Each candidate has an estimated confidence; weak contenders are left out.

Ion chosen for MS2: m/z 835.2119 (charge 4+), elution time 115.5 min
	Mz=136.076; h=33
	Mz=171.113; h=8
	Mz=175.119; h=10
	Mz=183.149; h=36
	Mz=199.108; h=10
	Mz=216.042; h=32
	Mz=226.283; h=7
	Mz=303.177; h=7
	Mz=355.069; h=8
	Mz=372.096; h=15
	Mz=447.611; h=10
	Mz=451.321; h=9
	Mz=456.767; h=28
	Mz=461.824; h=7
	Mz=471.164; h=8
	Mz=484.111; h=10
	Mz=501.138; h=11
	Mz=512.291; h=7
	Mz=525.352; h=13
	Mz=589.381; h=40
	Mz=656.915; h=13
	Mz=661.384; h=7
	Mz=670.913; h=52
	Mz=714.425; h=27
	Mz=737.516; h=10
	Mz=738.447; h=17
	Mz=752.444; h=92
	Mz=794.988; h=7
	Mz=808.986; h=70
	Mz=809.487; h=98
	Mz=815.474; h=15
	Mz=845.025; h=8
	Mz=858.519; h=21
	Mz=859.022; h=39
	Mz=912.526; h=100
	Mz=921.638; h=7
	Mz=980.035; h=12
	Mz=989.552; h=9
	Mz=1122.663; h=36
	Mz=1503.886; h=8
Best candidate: [TMTpro]-K[TMTpro]LAQQYYLVY[Phospho]QEPIPTAQLVQR
Certainty: secure
Runners-up: none
Mods: a TMTpro tag on the N-terminus, a TMTpro tag on K1 and phosphorylation on Y10 | Elemental formula: C139[13C]14H244N33[15N]4O43P | Calculated mass: 3336.8132 Da | Precursor mass error: +1.6 ppm | Bond coverage: 15 of 21 | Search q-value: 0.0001 | Species: Homo sapiens | Precursor neutral mass: 3336.818 Da | Residues whose order the peaks leave open: L2-A3, Q11-E12, P13-I14, A17-V20
Labelled peaks:
y1	175.119
y2	303.177
y6	714.425
y7	815.474
y8	912.526
y8^2	456.767
y10	1122.663
b1	737.516
b3	921.638
b4^2	525.352
b5^2	589.381
b6^2	670.913
b7	1503.886
b7^2	752.444
b8^2	808.986
b9^2	858.519
b10^2	980.035
internal PT-28	171.113
internal PT	199.108
internal Y[Phospho]Q	372.096
internal VY[Phospho]Q	471.164
internal Y[Phospho]QE	501.138
imm. Y	136.076
imm. Y(ph)	216.042
b8^2+i	809.487
b9^2+i	859.022

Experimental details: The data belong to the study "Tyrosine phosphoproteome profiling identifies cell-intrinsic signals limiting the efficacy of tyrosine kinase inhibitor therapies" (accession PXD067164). This sample is of Homo sapiens origin. The sample: material: cultured cancer cells; medium: RPMI-1640 with 10% FBS; extract: phosphotyrosine peptide immunoprecipitation then Fe-NTA enrichment. Proteins were subjected to digestion with trypsin. Spectra were acquired by HCD fragmentation; the instrument was Orbitrap Exploris 480.